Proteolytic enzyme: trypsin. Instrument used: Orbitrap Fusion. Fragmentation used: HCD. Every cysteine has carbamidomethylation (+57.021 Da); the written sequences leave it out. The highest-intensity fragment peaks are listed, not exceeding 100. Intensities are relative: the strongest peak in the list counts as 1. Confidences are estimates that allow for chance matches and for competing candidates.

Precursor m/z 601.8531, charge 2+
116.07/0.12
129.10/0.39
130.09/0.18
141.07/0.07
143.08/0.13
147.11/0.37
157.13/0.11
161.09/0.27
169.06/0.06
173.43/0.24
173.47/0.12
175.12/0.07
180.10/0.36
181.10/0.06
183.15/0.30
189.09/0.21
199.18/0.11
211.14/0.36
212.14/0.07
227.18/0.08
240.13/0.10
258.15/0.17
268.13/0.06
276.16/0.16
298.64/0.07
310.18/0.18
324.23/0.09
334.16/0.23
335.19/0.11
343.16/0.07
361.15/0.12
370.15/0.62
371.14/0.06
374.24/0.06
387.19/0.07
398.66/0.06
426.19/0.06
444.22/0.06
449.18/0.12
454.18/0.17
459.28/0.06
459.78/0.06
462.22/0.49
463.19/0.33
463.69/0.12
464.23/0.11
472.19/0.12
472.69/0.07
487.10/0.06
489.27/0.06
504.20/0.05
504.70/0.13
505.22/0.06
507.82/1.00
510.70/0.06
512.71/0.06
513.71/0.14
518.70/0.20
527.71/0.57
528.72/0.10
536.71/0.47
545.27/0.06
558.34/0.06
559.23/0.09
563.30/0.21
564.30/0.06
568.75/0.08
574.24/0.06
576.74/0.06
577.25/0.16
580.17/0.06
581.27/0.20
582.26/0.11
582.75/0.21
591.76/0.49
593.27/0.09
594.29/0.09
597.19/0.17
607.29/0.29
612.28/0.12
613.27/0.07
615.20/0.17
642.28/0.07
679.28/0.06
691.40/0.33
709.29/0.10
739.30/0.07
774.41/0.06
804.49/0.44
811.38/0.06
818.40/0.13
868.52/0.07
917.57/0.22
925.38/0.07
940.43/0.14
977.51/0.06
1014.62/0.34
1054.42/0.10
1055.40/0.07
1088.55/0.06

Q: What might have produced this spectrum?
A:
1. STPLIKVESTK: almost certain

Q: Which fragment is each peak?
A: 507.82 y9++, 804.49 y7+, 129.10 y1-H2O+, 147.11 y1+, 1014.62 y9+, 691.40 y6+, 161.09 a2+, 917.57 y8+, 563.30 y5+, 189.09 b2+, 130.09 y1-NH3+, 258.15 a3+, 464.23 y4+, 335.19 y3+, 324.23 internal PLI, 868.52 b8+, 268.13 b3-H2O+, 459.78 y8++ iso1, 558.34 y10++, 459.28 y8++

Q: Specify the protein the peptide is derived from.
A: threonine ammonia-lyase (ilvA, D5RDB3), residues 101 to 111.

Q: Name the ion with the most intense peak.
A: The identity of the m/z 507.82 peak is y9++: the last 9 residues (PLIKVESTK), charge 2+.

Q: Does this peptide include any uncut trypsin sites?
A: 1 (after K6).

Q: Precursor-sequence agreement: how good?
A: The deviation from the calculated m/z of 601.8532 is -0.1 ppm.